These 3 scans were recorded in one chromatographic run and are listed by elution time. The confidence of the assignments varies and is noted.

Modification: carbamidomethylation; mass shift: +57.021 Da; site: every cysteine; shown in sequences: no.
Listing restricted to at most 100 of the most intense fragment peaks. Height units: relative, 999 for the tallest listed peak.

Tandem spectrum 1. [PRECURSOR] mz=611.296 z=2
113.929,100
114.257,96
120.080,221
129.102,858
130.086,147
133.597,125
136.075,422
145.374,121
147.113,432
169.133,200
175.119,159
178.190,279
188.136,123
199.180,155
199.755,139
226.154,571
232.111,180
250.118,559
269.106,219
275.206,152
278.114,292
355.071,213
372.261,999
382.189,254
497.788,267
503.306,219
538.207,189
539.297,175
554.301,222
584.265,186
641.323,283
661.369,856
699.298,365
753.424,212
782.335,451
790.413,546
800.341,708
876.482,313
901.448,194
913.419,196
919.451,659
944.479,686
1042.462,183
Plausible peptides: unassigned

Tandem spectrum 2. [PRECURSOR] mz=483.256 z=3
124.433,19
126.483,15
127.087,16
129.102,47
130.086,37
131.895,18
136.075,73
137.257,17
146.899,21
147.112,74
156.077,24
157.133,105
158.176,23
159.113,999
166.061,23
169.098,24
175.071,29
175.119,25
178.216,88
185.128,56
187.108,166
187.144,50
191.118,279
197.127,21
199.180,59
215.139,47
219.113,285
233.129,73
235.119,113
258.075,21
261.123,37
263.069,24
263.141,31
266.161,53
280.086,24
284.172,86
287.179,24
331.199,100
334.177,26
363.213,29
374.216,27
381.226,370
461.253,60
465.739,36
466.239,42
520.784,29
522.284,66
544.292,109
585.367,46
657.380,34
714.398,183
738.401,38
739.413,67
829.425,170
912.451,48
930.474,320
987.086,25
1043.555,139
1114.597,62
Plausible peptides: not identified

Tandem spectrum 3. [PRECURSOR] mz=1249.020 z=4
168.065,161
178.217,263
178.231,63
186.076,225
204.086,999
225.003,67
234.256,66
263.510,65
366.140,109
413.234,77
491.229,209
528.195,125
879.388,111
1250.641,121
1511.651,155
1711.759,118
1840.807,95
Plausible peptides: not identified

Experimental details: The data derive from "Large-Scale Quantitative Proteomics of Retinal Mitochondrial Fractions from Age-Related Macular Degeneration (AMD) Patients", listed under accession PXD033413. Sample from Homo sapiens. Protease for the digest: trypsin. Instrument for these spectra: Orbitrap Fusion Lumos.